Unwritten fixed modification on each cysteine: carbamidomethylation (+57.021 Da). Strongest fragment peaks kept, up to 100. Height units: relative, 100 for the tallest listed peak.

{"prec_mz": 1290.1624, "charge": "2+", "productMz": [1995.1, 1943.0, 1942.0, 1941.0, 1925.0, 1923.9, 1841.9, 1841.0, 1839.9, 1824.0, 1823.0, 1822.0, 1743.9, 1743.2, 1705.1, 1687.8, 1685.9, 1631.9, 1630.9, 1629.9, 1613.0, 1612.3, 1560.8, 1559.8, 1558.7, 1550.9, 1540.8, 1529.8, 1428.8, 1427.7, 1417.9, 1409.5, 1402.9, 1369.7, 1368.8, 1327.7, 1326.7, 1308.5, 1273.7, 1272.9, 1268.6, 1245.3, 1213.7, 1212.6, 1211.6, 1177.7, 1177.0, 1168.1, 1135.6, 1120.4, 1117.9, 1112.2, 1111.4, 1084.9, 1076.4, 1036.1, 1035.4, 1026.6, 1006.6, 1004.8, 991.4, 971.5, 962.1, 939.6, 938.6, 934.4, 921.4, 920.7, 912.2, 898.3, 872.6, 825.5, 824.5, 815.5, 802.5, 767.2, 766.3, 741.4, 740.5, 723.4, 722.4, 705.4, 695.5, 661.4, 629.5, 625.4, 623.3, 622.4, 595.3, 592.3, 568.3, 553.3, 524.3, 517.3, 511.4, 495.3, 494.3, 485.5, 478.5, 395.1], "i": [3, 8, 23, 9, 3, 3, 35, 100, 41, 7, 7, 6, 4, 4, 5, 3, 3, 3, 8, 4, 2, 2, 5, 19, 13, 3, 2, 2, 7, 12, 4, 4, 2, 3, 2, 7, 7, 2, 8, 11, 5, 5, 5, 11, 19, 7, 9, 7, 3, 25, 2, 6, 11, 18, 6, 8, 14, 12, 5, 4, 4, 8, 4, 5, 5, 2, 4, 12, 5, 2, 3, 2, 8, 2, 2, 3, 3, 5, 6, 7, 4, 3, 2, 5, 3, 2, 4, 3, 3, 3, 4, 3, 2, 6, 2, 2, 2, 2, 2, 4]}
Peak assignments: y4 517.3, y6 +GS 661.4, y7 +Y 824.5, y8 +N 938.6, y10 +CL 1211.6, y11 +D 1326.7, y12 +T 1427.7, y13 +M 1558.7, y14 +A 1629.9, y14(2+) 815.5, y16 +PL 1839.9, y16(2+) 920.7, y17 +T 1941.0, y18(2+) +A 1006.6, y19(2+) +G 1035.4, y20(2+) +V 1084.9, y21(2+) +A 1120.4, y22(2+) +I 1177.0, b5 511.4, b6 +G 568.3, b8 +AT 740.5, b14 1368.8, y13-18 1540.8, y17-17 1923.9, b5-17 494.3, b7-17 622.4, b8-18 722.4, b8-17 723.4, b12-17 1135.6, y7+i 825.5, y10+i 1212.6, y11+i 1327.7, y12+i 1428.8, y17-17+i 1925.0
Candidate: NLIAVGATPLAMTDCLNYGSPEK[+8.0142]K[+8.0142]
Estimated probability: 99%
PTMs: a heavy SILAC label on K23 and a heavy SILAC label on K24
Matched intensity: 39%
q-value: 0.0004
Source protein: Phosphoribosylformylglycinamidine synthase subunit PurL (purL, A6QFS7)
Order not fixed by the main ion series: N1-L2, P9-L10, C15-L16, G19-S20, P21-K24

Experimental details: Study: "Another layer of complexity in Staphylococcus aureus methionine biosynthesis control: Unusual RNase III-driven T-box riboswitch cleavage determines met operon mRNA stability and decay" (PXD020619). Biological source: Staphylococcus aureus subsp. aureus str. Newman. The sample: strain: Newman; material: cells; medium: chemically defined medium without methionine; treatment: methionine addition after methionine deprivation; dose: 10 mM methionine. The proteins were cleaved with trypsin. Low-resolution MS/MS; allow 0.5 m/z on fragment masses.